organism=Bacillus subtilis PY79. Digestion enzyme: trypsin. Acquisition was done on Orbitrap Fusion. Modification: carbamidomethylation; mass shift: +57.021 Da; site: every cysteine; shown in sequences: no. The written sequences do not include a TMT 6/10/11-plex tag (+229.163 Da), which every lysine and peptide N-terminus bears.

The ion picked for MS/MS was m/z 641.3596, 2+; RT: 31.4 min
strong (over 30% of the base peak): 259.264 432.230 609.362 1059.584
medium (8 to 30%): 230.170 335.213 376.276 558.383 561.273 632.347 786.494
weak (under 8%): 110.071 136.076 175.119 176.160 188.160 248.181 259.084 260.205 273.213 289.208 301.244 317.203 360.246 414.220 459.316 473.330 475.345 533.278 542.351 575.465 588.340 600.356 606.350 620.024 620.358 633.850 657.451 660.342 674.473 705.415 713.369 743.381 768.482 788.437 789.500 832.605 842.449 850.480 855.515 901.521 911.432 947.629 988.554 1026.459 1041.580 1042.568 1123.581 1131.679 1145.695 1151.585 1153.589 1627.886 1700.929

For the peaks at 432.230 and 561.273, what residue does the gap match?
For a gap of 129.043, the match is glutamate (E), with residue mass 129.043.

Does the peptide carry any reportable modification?
Yes, specifically deamidation on N2 and oxidation on M5.

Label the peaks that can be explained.
- 230.17: cleaved tag
- 289.21: a1
- 317.20: b1
- 376.28: y1
- 414.22: b2-H2O
- 432.23: b2
- 475.35: y2
- 533.28: a3
- 558.38: y3-CH4SO
- 561.27: b3
- 609.36: precursor-CH4SO^2+
- 632.35: a4
- 657.45: y4-CH4SO
- 660.34: b4
- 743.38: b5-CH4SO
- 786.49: y5-CH4SO
- 842.45: b6-CH4SO
- 901.52: y6-CH4SO

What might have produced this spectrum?
SN[Deamidated]EVM[Oxidation]VK 0.99

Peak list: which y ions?
y1 and y2.